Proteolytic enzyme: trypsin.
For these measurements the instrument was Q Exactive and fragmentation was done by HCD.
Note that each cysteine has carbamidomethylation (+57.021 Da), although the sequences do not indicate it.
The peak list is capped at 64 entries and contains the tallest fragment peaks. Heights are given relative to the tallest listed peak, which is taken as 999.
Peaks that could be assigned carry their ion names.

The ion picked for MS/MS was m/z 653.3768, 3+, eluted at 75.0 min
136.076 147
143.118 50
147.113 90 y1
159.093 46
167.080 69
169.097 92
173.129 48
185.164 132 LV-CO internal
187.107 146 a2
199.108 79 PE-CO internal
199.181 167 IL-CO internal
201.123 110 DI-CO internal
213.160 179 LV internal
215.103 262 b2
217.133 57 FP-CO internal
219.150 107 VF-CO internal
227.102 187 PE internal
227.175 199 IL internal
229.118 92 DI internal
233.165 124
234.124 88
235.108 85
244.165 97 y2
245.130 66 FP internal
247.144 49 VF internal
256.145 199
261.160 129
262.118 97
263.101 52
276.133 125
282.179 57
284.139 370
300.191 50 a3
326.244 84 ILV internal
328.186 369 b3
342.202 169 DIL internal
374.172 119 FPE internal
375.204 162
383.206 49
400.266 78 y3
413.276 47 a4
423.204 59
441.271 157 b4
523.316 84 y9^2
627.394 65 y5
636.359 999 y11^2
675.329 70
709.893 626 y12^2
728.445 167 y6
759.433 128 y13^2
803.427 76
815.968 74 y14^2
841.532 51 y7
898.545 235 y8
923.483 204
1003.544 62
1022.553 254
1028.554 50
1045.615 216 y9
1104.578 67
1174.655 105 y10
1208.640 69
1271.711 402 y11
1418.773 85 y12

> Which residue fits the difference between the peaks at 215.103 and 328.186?
Difference 113.083, in line with leucine or isoleucine (L/I) (residue mass 113.084).

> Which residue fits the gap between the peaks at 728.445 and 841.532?
The gap equals 113.087 and corresponds to leucine or isoleucine (L/I), which has a residue mass of 113.084.

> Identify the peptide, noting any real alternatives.
VDILVFPEFGLTNIRPK (secure, 99%)

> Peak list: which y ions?
y1, y2, y3, y5, y6, y7, y8, y9, y10, y11, y12, y13 and y14.

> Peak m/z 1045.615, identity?
The peak at m/z 1045.615 belongs to y9, i.e. the last 9 residues (FGLTNIRPK), charge 1+.